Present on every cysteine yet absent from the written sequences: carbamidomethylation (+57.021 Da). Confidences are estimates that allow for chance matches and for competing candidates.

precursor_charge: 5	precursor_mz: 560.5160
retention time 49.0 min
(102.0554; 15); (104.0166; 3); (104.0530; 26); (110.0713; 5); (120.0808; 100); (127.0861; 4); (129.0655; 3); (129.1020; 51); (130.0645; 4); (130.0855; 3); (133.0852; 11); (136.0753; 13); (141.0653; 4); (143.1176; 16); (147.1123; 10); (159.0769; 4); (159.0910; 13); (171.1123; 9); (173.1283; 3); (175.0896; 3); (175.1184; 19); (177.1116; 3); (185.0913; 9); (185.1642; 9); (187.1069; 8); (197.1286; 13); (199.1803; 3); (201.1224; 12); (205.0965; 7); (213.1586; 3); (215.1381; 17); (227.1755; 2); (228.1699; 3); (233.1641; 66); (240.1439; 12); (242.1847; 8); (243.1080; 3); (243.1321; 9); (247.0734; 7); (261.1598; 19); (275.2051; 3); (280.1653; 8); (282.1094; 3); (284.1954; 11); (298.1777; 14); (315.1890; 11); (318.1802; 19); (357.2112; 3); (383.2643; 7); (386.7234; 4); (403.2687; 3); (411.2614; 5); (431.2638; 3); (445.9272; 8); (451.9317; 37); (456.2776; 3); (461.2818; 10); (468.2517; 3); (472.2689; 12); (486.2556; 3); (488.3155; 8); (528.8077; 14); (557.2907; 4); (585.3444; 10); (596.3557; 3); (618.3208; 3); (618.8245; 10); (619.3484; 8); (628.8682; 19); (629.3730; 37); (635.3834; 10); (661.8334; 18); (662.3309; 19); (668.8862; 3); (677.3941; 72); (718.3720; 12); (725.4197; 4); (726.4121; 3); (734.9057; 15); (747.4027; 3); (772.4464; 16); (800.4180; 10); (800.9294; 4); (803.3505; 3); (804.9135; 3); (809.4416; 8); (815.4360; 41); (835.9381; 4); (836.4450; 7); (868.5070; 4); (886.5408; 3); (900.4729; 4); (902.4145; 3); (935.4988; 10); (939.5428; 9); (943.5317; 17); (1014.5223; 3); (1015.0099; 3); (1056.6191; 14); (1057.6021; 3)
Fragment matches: 102.0554 [imm. E] | 104.0530 [imm. M] | 120.0808 [imm. F] | 141.0653 [internal TG-18] | 143.1176 [internal GL-28] | 159.0769 [internal TG] | 171.1123 [internal GL] | 173.1283 [internal SI-28] | 175.1184 [y1] | 185.0913 [internal PS] | 185.1642 [internal LV-28] | 199.1803 [internal LL-28] | 201.1224 [internal SI] | 205.0965 [internal FG] | 213.1586 [internal LV] | 215.1381 [internal IE-28] | 227.1755 [internal LL] | 228.1699 [internal VK] | 233.1641 [a2] | 242.1847 [internal LK] | 243.1321 [internal IE] | 247.0734 [internal MD] | 261.1598 [b2] | 280.1653 [internal PSI-18] | 284.1954 [internal GLL] | 298.1777 [internal PSI] | 315.1890 [y6^2] | 318.1802 [b3] | 357.2112 [internal KDI] | 383.2643 [internal GLLV] | 403.2687 [a4] | 411.2614 [internal PSIL] | 431.2638 [b4] | 451.9317 [y13^3] | 456.2776 [internal LVKD] | 461.2818 [y4] | 472.2689 [y9^2] | 486.2556 [internal KDIE] | 528.8077 [y10^2] | 585.3444 [y11^2] | 628.8682 [y12^2] | 629.3730 [y6] | 668.8862 [y13-17^2] | 677.3941 [y13^2] | 734.9057 [y14^2] | 800.4180 [y15^2] | 815.4360 [y8] | 835.9381 [y16^2] | 836.4450 [y16^2 M+1] | 886.5408 [b8] | 900.4729 [y17^2] | 943.5317 [y9] | 1014.5223 [y19^2] | 1056.6191 [y10]
Rank 1: LFGLLVKDIEAMDPSILKGEPATGKR
Reliability: 99%
Runners-up: none in contention
Formula: C126H212N32O37S | Monoisotopic mass: 2797.5412 Da | Error: +0.9 ppm | Share of listed intensity explained: 69% | Protein's organism: Homo sapiens | Stretches of unproven order: L1-F2, L5-K7, G19-E20, P21-A22, T23-K25

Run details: Species: Homo sapiens. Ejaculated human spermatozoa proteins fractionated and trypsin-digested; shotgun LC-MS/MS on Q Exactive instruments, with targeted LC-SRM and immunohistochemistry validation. The sample: material: ejaculated spermatozoa. Digested with trypsin. Ion dissociation was performed by HCD.